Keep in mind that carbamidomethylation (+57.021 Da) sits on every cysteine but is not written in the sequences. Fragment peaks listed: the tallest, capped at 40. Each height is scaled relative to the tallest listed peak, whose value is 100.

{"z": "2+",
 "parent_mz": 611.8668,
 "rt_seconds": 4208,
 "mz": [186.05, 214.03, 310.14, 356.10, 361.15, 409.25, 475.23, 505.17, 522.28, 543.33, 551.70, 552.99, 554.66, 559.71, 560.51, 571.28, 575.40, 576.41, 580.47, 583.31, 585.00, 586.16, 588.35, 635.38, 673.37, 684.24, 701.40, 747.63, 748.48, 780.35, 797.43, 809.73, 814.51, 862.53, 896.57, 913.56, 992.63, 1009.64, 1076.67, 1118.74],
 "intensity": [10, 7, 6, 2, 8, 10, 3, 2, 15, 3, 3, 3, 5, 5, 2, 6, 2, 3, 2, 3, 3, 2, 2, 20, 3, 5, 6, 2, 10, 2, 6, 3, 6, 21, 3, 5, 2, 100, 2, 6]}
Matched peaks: 310.14 y2 +YK, 409.25 y3 +V, 522.28 y4 +I, 635.38 y5 +L, 748.48 y6 +I, 862.53 y7 +N, 1009.64 y8 +F, 214.03 b2 +NV, 361.15 b3 +F, 475.23 b4 +N, 588.35 b5 +I, 701.40 b6 +L, 814.51 b7 +I, 913.56 b8 +V, 1076.67 b9 +Y, 992.63 y8-17, 571.28 b5-17, 797.43 b7-17, 896.57 b8-17, 186.05 a2, 673.37 a6
Proposed sequence: NVFNILIVYK, probability 0.99
Formula: C60H95N13O14; Theoretical neutral mass: 1221.7121 Da; Error: +5.6 ppm; Share of listed intensity explained: 81%; Residues whose order the peaks leave open: N1-V2

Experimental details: Species listed for the study: Mus musculus and Rattus norvegicus. The sample: material: brain membrane fraction; treatment: affinity purification with anti-CAC1E; method: Orbitrap Elite, CID top10. Cleavage enzyme: trypsin. Dissociation method: CID. Fragment m/z values are accurate only to about 0.5.